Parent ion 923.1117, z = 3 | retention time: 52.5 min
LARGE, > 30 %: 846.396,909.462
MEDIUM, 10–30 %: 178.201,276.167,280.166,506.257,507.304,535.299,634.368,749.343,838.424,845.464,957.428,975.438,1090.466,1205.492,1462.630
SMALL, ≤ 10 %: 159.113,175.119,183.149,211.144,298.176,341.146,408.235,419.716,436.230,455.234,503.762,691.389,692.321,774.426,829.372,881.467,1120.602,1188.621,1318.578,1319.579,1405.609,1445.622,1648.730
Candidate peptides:
1. LGQHVVGM[Oxidation]APLSVGSLDDEPGGETETR (high)
Mods: oxidation on M8
Calculated monoisotopic mass: 2766.3130 Da
Error: +0.1 ppm
Explained intensity: 92%
Cleavages seen: 20 of 26
Source protein: Elongation factor Ts, mitochondrial (Tsfm, Q9CZR8)
Organism: Mus musculus
Observed mass: 2766.313 Da
Order taken from the database: L1-H4, S12-V13, G22-E23, T24-E25
Annotated peaks: 175.119 -> y1, 183.149 -> internal PL-CO, 211.144 -> internal PL, 276.167 -> y2, 280.166 -> internal PLS-H2O, 298.176 -> internal PLS, 341.146 -> internal EPGG, 408.235 -> a4, 419.716 -> b8(2+), 436.230 -> b4, 455.234 -> b9(2+), 503.762 -> b10(2+), 506.257 -> y4, 507.304 -> a5, 535.299 -> b5, 634.368 -> b6, 691.389 -> b7, 692.321 -> y6, 749.343 -> y7, 774.426 -> b8-CH4SO, 829.372 -> y8-NH3, 838.424 -> b8, 845.464 -> b9-CH4SO, 846.396 -> y8, 881.467 -> a9, 909.462 -> b9, 957.428 -> y9-H2O, 975.438 -> y9, 1090.466 -> y10, 1188.621 -> b12-H2O, 1205.492 -> y11, 1318.578 -> y12, 1319.579 -> y12 13C, 1405.609 -> y13, 1462.630 -> y14, 1648.730 -> y16

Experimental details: Biological source: Mus musculus. Proteins were digested with trypsin. Fragmentation was carried out by HCD, with Orbitrap Fusion Lumos as the instrument.